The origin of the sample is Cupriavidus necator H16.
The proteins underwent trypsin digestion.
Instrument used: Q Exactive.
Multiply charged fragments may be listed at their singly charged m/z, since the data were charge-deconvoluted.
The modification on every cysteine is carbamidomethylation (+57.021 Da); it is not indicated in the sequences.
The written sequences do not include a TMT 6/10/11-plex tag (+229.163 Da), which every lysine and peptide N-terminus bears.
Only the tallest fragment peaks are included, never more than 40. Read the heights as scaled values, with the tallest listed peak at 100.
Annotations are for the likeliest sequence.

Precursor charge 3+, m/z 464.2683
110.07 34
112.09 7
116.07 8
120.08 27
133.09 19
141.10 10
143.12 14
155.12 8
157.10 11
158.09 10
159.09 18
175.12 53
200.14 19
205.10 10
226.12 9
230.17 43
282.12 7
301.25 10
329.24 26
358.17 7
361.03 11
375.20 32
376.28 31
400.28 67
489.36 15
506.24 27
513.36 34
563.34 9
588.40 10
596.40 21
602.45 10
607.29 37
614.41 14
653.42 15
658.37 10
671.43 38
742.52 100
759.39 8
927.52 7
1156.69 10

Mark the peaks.
y1 +R (175.12) | y3 +AE (375.20) | y4 +M (506.24) | y5 +T (607.29) | b1 +V (329.24) | b2 +A (400.28) | b3 +L (513.36) | b4 +T (614.41) | b5 +G (671.43) | y1-17 (158.09) | y3-17 (358.17) | y7-18 (759.39) | b4-18 (596.40) | b5-18 (653.42) | a1 (301.25) | imm. R-17 (112.09) | cleaved tag (230.17)

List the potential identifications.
{"VALTGLTMAER": 0.99}

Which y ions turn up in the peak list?
y1, y3, y4 and y5.

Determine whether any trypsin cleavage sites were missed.
None.